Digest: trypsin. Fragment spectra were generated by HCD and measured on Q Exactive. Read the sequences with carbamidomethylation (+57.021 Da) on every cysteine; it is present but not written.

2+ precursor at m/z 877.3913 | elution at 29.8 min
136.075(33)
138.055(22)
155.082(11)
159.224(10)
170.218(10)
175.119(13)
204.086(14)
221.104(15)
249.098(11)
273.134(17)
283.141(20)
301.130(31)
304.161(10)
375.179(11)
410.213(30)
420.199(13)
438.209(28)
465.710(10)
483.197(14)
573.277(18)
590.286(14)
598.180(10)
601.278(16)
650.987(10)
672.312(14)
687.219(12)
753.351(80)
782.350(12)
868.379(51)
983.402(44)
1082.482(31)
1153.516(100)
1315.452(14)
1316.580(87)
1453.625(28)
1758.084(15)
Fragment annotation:
175.119: y1 +R
304.161: y2 +E
590.286: y5 +GTQ
753.351: y6 +Y
868.379: y7 +D
983.402: y8 +D
1082.482: y9 +V
1153.516: y10 +A
1316.580: y11 +Y
1453.625: y12 +H
438.209: b4
601.278: b5 +Y
672.312: b6 +A
483.197: y8-H2O++
782.350: y13-H2O++
155.082: b2-H2O
283.141: b3-H2O
420.199: b4-H2O
410.213: a4
573.277: a5
273.134: int(HY-CO)
301.130: int(HY)
136.075: Imm-Y
Match: ATQHYAVDDYGTQER
How sure: 0.99
Calculated mass: 1752.7703 Da
Mass error: -1.3 ppm
Explained intensity: 81%
Order not fixed by the main ion series: A1-Q3, G11-Q13